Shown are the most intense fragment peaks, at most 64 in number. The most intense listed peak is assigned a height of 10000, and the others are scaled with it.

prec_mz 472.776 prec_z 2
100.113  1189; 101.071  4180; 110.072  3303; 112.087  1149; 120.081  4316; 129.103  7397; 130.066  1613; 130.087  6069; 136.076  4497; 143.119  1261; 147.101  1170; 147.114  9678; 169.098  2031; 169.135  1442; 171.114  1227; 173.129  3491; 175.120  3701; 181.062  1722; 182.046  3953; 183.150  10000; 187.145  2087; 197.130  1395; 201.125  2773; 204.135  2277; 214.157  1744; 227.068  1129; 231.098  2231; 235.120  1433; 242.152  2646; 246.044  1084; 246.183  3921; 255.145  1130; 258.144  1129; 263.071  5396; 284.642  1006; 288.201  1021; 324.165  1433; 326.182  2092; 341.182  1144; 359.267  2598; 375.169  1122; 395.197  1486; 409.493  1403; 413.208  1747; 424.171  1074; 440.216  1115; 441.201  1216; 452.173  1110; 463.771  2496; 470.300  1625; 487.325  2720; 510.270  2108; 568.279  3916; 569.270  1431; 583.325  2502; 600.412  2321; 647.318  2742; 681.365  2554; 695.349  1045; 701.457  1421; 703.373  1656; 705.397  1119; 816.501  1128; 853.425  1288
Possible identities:
1. QDTLQLVK (confident, 99%)
Modifications: none; Elemental formula: C41H73N11O14; Theoretical neutral mass: 943.5338 Da; Share of listed intensity explained: 35%; Cleavages seen: 6 of 7; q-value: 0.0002; Protein's organism: Saccharomyces cerevisiae; Residues the ladder does not order: Q1-D2
Annotation: y1 147.11, y1-H2O 129.10, y1-NH3 130.09, a1 101.07, y2 246.18, b5-H2O 568.28, y4 487.33, y3 359.27, b6-H2O 681.37, parent-H2O++ 463.77, y5 600.41, y4-NH3 470.30, y6 701.46, b4-NH3 441.20, b2-NH3 227.07, b4-H2O 440.22

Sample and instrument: Sample species: Saccharomyces cerevisiae. Experimental condition: material: mitochondria; genotype: fmp40 deletion; method: Orbitrap Exploris 480, DDA positive mode. The proteins had been digested by trypsin. The experiment used HCD for fragmentation.